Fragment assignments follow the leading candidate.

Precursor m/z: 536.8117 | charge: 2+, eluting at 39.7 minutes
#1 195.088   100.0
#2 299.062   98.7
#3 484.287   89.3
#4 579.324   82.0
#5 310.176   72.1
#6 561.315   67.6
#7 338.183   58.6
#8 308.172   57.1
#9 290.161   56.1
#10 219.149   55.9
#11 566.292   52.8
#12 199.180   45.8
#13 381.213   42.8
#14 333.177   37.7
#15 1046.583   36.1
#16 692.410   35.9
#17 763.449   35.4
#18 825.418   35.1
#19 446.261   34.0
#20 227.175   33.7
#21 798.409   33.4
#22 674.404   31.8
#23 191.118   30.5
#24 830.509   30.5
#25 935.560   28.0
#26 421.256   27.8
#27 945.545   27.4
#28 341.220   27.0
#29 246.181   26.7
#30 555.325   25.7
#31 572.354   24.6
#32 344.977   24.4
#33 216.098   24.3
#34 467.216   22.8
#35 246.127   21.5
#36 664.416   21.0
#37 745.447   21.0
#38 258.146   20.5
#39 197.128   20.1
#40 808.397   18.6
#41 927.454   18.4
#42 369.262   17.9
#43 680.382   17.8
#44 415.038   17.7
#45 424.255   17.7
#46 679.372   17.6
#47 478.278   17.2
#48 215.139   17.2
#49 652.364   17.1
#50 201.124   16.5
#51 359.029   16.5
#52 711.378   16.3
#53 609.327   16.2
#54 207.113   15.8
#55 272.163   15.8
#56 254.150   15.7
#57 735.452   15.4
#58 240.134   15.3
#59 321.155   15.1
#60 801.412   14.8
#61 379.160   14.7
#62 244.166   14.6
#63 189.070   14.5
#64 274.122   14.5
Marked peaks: b2 195.088, internal LGT-H2O 254.150, internal LGT 272.163, b3 308.172, y2 310.176, internal GLLG 341.220, y3 381.213, b4 421.256, b5 478.278, b6-H2O 561.315, b6 579.324, y6 652.364, a7 664.416, b7-H2O 674.404, b7 692.410, a8 735.452, b8 763.449, y9 935.560
Peptide call: HGLLGTIAYK (near certain, 99%)
Modifications: none
Molecular formula: C50H81N13O13
Mass error: +1.1 ppm
Intensity explained: 35%
Bonds covered: 8 of 9
Precursor neutral mass: 1071.609 Da

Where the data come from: The sample material stems from Leishmania mexicana MHOM/GT/2001/U1103. Sample details: strain: MHOM/GT/2001/U1103 Cas9 T7; material: flagellar skeletons (axonemes) of promastigotes; genotype: parental (Cas9 T7); extract: detergent- and salt-insoluble flagellar skeleton fraction. Peptides were produced with trypsin as the protease. Recorded with HCD fragmentation (instrument: Q Exactive).